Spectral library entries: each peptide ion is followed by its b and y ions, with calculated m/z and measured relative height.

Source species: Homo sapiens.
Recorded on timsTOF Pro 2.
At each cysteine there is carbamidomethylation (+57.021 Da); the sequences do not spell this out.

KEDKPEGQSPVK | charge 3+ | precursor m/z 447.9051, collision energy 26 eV
[
(258.14, 61) b2,
(343.23, 29) y3,
(373.17, 36) b3,
(392.70, 42) b7²⁺,
(421.22, 100) y8²⁺,
(430.27, 30) y4,
(500.24, 73) b9²⁺,
(542.79, 61) y10²⁺,
(548.77, 57) b10²⁺,
(598.30, 87) b11²⁺,
(607.31, 87) y11²⁺,
(615.35, 69) y6,
(744.39, 64) y7,
(784.38, 92) b7,
(841.44, 35) y8,
(912.44, 43) b8,
(999.47, 13) b9
]

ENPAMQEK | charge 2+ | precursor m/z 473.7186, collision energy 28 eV
[
(244.09, 12) b2,
(276.16, 8) y2,
(404.21, 16) y3,
(535.25, 29) y4,
(606.29, 49) y5,
(703.34, 100) y6,
(817.39, 11) y7
]

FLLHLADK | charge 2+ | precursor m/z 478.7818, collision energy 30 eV
[
(261.16, 23) b2,
(262.14, 12) y2,
(333.18, 31) y3,
(374.24, 18) b3,
(446.26, 28) y4,
(511.30, 5) b4,
(583.32, 100) y5,
(624.39, 18) b5,
(696.40, 60) y6,
(809.49, 33) y7,
(810.45, 9) b7
]

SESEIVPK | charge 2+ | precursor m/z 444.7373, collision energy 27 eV
[
(217.08, 16) b2,
(244.17, 88) y2,
(343.23, 93) y3,
(456.32, 51) y4,
(546.24, 16) b5,
(585.36, 15) y5,
(645.31, 44) b6,
(672.39, 100) y6,
(801.44, 15) y7
]

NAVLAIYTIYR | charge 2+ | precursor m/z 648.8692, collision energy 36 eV
[
(285.16, 100) b3,
(338.18, 18) y2,
(398.24, 20) b4,
(451.27, 20) y3,
(469.28, 48) b5,
(552.31, 53) y4,
(582.36, 25) b6,
(715.38, 73) y5,
(828.46, 82) y6,
(899.50, 79) y7,
(1012.58, 76) y8,
(1111.65, 26) y9
]

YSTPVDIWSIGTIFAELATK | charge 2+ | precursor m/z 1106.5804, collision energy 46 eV
[
(248.16, 28) y2,
(319.20, 45) y3,
(352.15, 38) b3,
(432.28, 49) y4,
(449.20, 30) b4,
(548.27, 33) b5,
(561.32, 24) y5,
(632.36, 22) y6,
(663.30, 64) b6,
(776.38, 100) b7,
(779.43, 79) y7,
(892.51, 33) y8,
(962.46, 60) b8,
(993.56, 33) y9,
(1049.49, 23) b9,
(1050.58, 89) y10,
(1162.58, 30) b10,
(1163.67, 7) y11,
(1219.60, 8) b11,
(1250.70, 16) y12,
(1320.65, 14) b12,
(1436.78, 23) y13
]

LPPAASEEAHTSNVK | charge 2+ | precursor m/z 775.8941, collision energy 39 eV
[
(211.14, 70) b2,
(308.20, 64) b3,
(450.27, 30) b5,
(537.30, 100) b6,
(548.30, 59) y5,
(685.36, 16) y6,
(756.40, 48) y7,
(885.44, 15) y8,
(1101.52, 33) y10,
(1104.53, 32) b11,
(1340.64, 58) y13
]

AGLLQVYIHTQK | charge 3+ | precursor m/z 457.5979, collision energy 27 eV
[
(242.15, 62) b3,
(275.17, 39) y2,
(355.23, 54) b4,
(376.22, 20) y3,
(395.22, 71) y6²⁺,
(444.75, 74) y7²⁺,
(508.78, 83) y8²⁺,
(513.28, 32) y4,
(565.32, 49) y9²⁺,
(626.36, 100) y5,
(789.43, 65) y6,
(888.49, 85) y7,
(1016.55, 30) y8
]

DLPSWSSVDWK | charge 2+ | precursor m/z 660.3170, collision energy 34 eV
[
(229.12, 8) b2,
(326.17, 20) b3,
(333.19, 100) y2,
(413.20, 41) b4,
(448.22, 66) y3,
(547.29, 26) y4,
(634.32, 33) y5,
(721.35, 34) y6,
(907.43, 59) y7,
(994.46, 35) y8,
(1091.52, 29) y9
]